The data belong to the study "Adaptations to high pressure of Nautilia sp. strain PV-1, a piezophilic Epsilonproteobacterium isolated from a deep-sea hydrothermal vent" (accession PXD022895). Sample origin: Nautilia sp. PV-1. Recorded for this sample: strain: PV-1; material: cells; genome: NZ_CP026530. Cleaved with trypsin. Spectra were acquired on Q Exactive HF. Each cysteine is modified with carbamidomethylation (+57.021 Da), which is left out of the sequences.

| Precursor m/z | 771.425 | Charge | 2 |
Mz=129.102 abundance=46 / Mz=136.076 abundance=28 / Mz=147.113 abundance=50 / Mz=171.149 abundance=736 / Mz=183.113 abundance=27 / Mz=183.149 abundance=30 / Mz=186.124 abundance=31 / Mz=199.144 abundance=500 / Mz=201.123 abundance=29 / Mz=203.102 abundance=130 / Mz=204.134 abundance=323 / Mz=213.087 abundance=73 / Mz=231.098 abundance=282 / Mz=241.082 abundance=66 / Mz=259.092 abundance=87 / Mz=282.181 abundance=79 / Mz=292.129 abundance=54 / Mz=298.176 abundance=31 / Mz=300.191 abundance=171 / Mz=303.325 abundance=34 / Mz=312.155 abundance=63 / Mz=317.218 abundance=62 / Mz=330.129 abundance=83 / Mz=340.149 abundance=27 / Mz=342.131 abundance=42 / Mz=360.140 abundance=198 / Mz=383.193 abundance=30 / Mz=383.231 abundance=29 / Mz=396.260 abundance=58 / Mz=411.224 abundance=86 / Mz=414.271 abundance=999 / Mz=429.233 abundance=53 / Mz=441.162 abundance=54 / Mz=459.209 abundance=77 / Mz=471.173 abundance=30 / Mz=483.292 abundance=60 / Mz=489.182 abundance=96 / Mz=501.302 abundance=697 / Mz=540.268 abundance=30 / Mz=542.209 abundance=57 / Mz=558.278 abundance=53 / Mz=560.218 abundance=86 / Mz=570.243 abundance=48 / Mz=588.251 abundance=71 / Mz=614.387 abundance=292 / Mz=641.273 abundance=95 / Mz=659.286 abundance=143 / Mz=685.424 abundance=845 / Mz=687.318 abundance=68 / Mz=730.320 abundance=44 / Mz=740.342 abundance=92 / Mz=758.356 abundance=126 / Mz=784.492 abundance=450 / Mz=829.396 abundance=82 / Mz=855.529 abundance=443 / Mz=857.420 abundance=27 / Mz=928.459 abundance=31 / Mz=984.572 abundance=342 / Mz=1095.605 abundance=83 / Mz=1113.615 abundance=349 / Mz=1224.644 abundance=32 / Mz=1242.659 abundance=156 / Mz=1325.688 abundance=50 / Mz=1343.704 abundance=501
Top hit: VVTEEEAVALSPIGK
Confidence: secure, 99%
Not ruled out: none
Modified residues: none | Chemical formula: C68H116N16O24 | Intensity explained: 90% | Bonds covered: 13 of 14 | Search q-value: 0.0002 | From protein: Periplasmic nitrate reductase (napA, B9L8L4) | Residues: 329-343 | Precursor neutral mass: 1540.835 Da
Annotation: 129.102 [y1-H2O], 147.113 [y1], 171.149 [a2], 183.113 [internal VT-H2O], 186.124 [y2-H2O], 199.144 [b2], 201.123 [internal VT], 203.102 [internal TE-CO], 204.134 [y2], 213.087 [internal TE-H2O], 231.098 [internal TE], 241.082 [internal EE-H2O], 259.092 [internal EE], 282.181 [b3-H2O], 298.176 [internal LSP], 300.191 [b3], 317.218 [y3], 330.129 [internal EEA], 342.131 [internal TEE-H2O], 360.140 [internal TEE], 396.260 [y4-H2O], 411.224 [b4-H2O], 414.271 [y4], 429.233 [b4], 459.209 [internal VTEE], 483.292 [y5-H2O], 489.182 [internal TEEE], 501.302 [y5], 540.268 [b5-H2O], 558.278 [b5], 614.387 [y6], 685.424 [y7], 687.318 [b6], 740.342 [b7-H2O], 758.356 [b7], 784.492 [y8], 855.529 [y9], 857.420 [b8], 928.459 [b9], 984.572 [y10], 1095.605 [y11-H2O], 1113.615 [y11], 1224.644 [y12-H2O], 1242.659 [y12], 1325.688 [y13-H2O], 1343.704 [y13]